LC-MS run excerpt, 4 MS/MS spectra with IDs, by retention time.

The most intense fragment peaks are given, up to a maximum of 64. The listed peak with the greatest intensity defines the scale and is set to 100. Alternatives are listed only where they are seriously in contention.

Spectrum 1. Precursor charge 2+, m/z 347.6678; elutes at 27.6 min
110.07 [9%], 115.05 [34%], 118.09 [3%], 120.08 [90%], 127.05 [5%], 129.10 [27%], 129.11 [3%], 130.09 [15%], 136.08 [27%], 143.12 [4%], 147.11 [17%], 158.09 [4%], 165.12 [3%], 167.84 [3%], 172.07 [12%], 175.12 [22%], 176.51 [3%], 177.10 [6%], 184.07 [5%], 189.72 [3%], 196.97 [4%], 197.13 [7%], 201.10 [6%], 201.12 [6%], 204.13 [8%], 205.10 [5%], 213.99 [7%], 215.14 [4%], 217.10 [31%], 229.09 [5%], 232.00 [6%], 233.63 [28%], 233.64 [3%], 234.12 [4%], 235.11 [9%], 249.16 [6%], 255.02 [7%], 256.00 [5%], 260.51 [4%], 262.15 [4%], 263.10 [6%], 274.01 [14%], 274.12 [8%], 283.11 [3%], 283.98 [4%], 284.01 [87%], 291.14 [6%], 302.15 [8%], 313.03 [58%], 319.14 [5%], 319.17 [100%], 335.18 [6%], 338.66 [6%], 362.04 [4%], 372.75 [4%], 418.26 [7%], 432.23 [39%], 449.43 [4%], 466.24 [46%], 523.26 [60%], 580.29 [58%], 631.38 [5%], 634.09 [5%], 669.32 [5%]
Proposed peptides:
1. NGGFGSR (prob. 99%)
Assignments:
m/z 319.17: y3+
m/z 120.08: imm. F
m/z 523.26: y5+
m/z 580.29: y6+
m/z 466.24: y4+
m/z 115.05: internal GG
m/z 233.63: y4++
m/z 175.12: y1+
m/z 172.07: b2+
m/z 302.15: y3-NH3+
m/z 177.10: internal GF-CO
m/z 338.66: p-H2O++
m/z 205.10: internal GF
m/z 319.14: internal GGFG
m/z 229.09: b3+
m/z 262.15: y2+
m/z 158.09: y1-NH3+

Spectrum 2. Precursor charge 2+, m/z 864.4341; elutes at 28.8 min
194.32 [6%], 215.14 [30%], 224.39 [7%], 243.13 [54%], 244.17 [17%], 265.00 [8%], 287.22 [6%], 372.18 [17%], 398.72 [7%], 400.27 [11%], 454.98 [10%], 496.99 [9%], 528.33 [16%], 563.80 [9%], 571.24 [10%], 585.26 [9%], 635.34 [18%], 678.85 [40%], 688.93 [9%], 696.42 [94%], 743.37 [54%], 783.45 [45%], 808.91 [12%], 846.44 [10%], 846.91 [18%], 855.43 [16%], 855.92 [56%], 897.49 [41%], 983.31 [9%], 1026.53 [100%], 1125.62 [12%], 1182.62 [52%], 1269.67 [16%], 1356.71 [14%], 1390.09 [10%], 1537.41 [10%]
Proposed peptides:
1. LEESSGVENSPAGARPK (prob. 99%)
Assignments:
m/z 1026.53: y10+
m/z 696.42: y7+
m/z 855.92: p-NH3++
m/z 743.37: y15++
m/z 243.13: b2+
m/z 1182.62: y12+
m/z 783.45: y8+
m/z 897.49: y9+
m/z 678.85: y14++
m/z 215.14: a2+
m/z 635.34: y13++
m/z 244.17: y2+
m/z 372.18: b3+
m/z 855.43: p-H2O++
m/z 528.33: y5+
m/z 1269.67: y13+
m/z 1356.71: y14+
m/z 1125.62: y11+
m/z 400.27: y3+
m/z 585.26: b6-H2O+

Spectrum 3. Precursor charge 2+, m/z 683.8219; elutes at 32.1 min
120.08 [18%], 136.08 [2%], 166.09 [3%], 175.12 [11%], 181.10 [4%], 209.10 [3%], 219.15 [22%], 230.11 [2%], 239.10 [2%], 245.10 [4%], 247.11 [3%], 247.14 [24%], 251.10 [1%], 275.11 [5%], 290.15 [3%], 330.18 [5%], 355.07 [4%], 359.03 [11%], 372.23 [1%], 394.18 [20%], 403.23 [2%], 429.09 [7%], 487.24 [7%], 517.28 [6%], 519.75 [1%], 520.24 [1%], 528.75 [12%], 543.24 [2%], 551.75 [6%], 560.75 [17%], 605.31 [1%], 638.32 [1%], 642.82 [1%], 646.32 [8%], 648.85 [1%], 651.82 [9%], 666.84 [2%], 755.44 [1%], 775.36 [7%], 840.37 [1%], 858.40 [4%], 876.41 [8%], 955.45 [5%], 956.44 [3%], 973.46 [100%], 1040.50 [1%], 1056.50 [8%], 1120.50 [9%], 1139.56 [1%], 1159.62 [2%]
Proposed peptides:
1. FVM(+15.99)PTEENIDR (prob. 99%)
Assignments:
m/z 973.46: y8+
m/z 247.14: b2+
m/z 219.15: a2+
m/z 394.18: b3+
m/z 120.08: imm. F
m/z 560.75: y9++
m/z 528.75: y9-CH4SO++
m/z 175.12: y1+
m/z 1120.50: y9+
m/z 651.82: p-CH4SO++
m/z 646.32: y5+
m/z 876.41: y7+
m/z 1056.50: y9-CH4SO+
m/z 487.24: y8++
m/z 775.36: y6+
m/z 551.75: y9-H2O++
m/z 517.28: y4+
m/z 330.18: b3-CH4SO+
m/z 955.45: y8-H2O+
m/z 858.40: y7-H2O+
m/z 245.10: internal M(+15.99)P
m/z 290.15: y2+
m/z 247.11: internal VM(+15.99)
m/z 956.44: y8-NH3+
m/z 403.23: y3+

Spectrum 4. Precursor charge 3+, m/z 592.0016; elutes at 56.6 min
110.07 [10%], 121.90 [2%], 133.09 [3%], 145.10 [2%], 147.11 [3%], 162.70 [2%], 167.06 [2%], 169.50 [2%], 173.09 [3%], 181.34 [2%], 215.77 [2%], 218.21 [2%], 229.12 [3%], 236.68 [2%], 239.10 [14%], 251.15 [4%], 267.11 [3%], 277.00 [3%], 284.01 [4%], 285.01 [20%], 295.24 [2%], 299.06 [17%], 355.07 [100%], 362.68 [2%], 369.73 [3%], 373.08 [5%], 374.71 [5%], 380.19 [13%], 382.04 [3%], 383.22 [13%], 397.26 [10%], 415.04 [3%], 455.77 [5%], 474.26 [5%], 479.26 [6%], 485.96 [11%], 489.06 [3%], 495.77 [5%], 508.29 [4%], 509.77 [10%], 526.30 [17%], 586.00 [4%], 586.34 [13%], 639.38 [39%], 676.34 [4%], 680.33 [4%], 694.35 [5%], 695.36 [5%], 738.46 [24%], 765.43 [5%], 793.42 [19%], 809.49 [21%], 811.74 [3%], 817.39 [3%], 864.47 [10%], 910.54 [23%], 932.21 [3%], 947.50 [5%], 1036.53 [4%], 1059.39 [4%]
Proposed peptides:
1. IDLHTNVATAVLEHIK (prob. 99%)
Assignments:
m/z 639.38: y5+
m/z 738.46: y6+
m/z 910.54: y8+
m/z 809.49: y7+
m/z 793.42: b7+
m/z 526.30: y4+
m/z 380.19: internal LEH
m/z 586.34: p-NH3+++
m/z 397.26: y3+
m/z 110.07: imm. H
m/z 509.77: b10-H2O++
m/z 864.47: b8+
m/z 479.26: b4+
m/z 694.35: b6+
m/z 474.26: b9-H2O++
m/z 455.77: y8++
m/z 947.50: b9-H2O+
m/z 508.29: y4-H2O+
m/z 676.34: b6-H2O+
m/z 1036.53: b10+
m/z 251.15: internal LH
m/z 586.00: p-H2O+++
m/z 369.73: y6++
m/z 267.11: internal EH
m/z 173.09: internal AT
m/z 147.11: y1+
m/z 229.12: b2+
m/z 145.10: internal AT-CO

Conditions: The origin of the sample is Homo sapiens. These are HCD spectra.